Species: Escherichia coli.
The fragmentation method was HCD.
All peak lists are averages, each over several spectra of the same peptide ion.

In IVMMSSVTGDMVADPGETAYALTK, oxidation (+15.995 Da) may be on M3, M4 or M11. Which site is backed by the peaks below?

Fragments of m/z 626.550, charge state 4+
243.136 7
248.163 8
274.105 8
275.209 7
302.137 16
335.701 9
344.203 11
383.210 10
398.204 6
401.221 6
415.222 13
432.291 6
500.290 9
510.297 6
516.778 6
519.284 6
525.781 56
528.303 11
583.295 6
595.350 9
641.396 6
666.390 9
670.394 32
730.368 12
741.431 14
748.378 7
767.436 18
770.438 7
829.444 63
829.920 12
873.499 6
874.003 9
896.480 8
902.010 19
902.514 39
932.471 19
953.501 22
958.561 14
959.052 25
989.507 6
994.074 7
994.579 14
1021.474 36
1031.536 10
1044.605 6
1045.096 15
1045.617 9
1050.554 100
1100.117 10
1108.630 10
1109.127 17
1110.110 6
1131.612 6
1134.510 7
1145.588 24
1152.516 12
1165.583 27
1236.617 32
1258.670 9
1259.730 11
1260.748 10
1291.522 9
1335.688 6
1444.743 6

The site that agrees with b7 at 748.378 and b10 at 1021.474 is M11 and not M4. Localization to M11 is in line with b3 at 344.203, b7 at 748.378 and b10 at 1021.474; localization to M3 is not. The position is M11, as in IVMMSSVTGDM[Oxidation]VADPGETAYALTK.

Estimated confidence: 99%
Peak assignments:
  248.16 y2
  274.11 internal-TGD
  302.14 internal-ETA
  344.20 b3
  516.78 y10-H2O^2+
  525.78 y10^2+
  583.30 y11^2+
  595.35 y5
  666.39 y6
  730.37 b7-H2O
  748.38 b7
  767.44 y7
  896.48 y8
  953.50 y9
  1021.47 b10
  1050.55 y10
  1165.58 y11
  1236.62 y12
  1335.69 y13